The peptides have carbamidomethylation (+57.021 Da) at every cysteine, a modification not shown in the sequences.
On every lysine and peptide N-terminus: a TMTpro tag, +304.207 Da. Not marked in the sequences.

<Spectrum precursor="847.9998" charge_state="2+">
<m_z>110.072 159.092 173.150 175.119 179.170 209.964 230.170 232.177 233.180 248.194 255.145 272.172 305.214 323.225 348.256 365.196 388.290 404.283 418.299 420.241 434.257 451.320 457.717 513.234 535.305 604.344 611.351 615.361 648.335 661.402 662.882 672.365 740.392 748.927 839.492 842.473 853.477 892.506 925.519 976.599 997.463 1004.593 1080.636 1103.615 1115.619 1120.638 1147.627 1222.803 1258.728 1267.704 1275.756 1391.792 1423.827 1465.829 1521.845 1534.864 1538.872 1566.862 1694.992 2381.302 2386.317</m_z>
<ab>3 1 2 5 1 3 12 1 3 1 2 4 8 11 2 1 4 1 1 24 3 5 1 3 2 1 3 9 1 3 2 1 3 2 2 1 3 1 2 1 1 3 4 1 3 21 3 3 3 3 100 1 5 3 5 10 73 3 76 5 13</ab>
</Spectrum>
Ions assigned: y1 +R at 175.119 | y2 +P at 272.172 | y5 +PFV at 615.361 | y8 +PMK at 1275.756 | b1 +D at 420.241 | b3 +PM at 648.335 | b4 +K at 1080.636 | b6^2 +PF at 662.882 | b7 +V at 1423.827 | y2-NH3 at 255.145 | y8-NH3 at 1258.728 | p-NH3^2 at 839.492 | p at 1694.992 | PMK internal at 661.402 | PMKPFV internal at 1004.593 | tag ion at 305.214
Top candidate: DPMKPFVPR
Conf.: firm
Modified residues: only the fixed ones; Molecular formula: C66[13C]14H129N15[15N]4O18S; Calculated mass: 1693.9835 Da; Precursor mass error: +0.9 ppm; Cleavages seen: 6 of 8; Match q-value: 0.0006; Source protein: Alpha-1,4 glucan phosphorylase (PYGL, A0A9F2R5Y2); Taxon: Python bivittatus; Order not fixed by the main ion series: P2-M3, P5-F6

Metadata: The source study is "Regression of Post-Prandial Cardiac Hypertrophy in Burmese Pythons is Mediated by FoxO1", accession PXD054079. Taxon: Python bivittatus. The study asks how post-prandial cardiac hypertrophy in Burmese pythons regresses during fasting after a meal. Python ventricular tissue from several feeding timepoints (2 pythons per timepoint, 2 preparations per ventricle) was profiled by TMT-based proteomics alongside transcriptomics, and FoxO1 function was tested in cultured cardiomyocytes treated with post-fed python plasma. Conditions of this sample: material: heart ventricle tissue; mixed: pooled feeding timepoints (TMT multiplex). Digest: trypsin. The mass spectrometer was Q Exactive HF-X. Fragments with a clear isotope pattern were recalculated as singly charged ions.